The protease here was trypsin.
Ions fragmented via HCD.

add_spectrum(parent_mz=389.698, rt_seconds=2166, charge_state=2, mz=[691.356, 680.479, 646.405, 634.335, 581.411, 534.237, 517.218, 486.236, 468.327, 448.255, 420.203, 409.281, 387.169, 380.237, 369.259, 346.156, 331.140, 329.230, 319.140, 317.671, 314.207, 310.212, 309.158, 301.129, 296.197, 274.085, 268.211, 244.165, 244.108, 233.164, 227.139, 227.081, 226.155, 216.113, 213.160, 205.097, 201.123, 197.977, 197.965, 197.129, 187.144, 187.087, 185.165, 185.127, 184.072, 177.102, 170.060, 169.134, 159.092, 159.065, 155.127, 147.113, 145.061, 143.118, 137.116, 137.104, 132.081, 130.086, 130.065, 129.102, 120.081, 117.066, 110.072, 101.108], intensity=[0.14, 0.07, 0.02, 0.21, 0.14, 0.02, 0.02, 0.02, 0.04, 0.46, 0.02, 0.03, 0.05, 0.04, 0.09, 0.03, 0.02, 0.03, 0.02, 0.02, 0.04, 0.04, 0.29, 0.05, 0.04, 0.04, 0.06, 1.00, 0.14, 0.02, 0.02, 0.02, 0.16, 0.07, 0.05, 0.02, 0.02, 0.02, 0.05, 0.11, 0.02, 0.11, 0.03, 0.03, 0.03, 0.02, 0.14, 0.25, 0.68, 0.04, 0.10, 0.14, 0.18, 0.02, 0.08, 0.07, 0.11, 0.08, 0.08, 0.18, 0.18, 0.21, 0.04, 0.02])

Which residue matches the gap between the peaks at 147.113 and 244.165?
They sit 97.052 apart, and that matches proline (P) (residue mass 97.053).

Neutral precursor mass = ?
777.381 Da. Working: subtract the proton mass 1.00728 from the m/z, then multiply by 2.

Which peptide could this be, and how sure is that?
{"SGWGFPK": "high"}

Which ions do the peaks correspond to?
imm. K 101.108
a_2 117.066
imm. F 120.081
y_1-18 129.102
y_1-17 130.086
b_2 145.061
y_1 147.113
imm. W 159.092
GF-28 internal 177.102
GF internal 205.097
GW-28 internal 216.113
y_2-18 226.155
y_2-17 227.139
GW internal 244.108
y_2 244.165
GWG internal 301.129
y_5-17^2 309.158
y_5^2 317.671
b_3 331.140
y_4 448.255
b_5-18 517.218
y_5 634.335
y_6 691.356